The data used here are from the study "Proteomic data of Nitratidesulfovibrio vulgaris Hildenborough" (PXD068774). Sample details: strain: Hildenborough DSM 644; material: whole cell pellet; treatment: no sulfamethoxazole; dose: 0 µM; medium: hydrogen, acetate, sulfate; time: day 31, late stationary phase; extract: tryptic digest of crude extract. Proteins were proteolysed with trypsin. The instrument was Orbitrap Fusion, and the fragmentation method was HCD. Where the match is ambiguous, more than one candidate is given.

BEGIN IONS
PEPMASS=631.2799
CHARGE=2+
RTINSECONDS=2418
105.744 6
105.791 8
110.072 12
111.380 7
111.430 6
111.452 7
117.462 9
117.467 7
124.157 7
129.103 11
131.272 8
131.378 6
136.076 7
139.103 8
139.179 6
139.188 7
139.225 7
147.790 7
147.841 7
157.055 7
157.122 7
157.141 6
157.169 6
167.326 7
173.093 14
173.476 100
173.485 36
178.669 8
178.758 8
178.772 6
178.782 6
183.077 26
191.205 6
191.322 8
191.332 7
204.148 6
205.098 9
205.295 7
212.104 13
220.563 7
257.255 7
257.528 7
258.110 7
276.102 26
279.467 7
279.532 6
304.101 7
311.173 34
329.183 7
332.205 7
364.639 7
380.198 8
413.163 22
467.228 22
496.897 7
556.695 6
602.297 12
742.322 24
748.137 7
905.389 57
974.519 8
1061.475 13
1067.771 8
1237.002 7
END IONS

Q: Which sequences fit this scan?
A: EAGVYSEIHPC[Carbamidomethyl]
Match probability: 99%

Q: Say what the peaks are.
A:
y2: 276.102
y3: 413.163
y6: 742.322
y7: 905.389
y9: 1061.475
b3: 258.110
b2-18: 183.077
a2: 173.093
SEIH internal: 467.228
Imm-H: 110.072
Imm-Y: 136.076

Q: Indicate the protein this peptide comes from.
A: GMP synthase [glutamine-hydrolyzing] (guaA, Q72D86), residues 26 to 36.

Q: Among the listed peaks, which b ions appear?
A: b3.

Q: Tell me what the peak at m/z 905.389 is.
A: m/z 905.389 = y7; the last 7 residues (YSEIHPC), charge 1+.